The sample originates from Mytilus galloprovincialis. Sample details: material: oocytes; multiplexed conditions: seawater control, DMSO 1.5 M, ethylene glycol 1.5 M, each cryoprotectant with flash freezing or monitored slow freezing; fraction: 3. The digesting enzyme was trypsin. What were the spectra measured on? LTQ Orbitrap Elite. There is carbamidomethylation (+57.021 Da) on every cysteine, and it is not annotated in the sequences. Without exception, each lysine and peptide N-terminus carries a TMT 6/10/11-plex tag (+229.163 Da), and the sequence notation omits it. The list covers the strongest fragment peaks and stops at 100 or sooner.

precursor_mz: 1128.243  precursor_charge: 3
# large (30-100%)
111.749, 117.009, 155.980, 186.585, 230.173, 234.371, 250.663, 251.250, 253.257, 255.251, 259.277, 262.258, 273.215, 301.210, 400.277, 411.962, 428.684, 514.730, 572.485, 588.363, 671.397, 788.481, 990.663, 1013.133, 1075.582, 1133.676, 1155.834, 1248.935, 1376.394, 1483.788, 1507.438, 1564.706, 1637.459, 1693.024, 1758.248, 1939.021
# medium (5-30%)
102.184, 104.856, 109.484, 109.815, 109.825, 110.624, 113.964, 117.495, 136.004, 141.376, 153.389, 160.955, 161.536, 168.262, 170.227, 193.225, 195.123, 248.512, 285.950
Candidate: AVSTTVTEGIPAGSFLEYVEAVDGDRENAR
Est. probability: 60%
Precursor neutral mass: 3381.707 Da
Explained peaks:
| m/z | ion |
|---|---|
| 301.210 | b1 |
| 400.277 | b2 |
| 588.363 | b4 |
| 788.481 | b6 |
| 1075.582 | b9 |
| 671.397 | b5-18 |
| 273.215 | a1 |
| 230.173 | whole tag |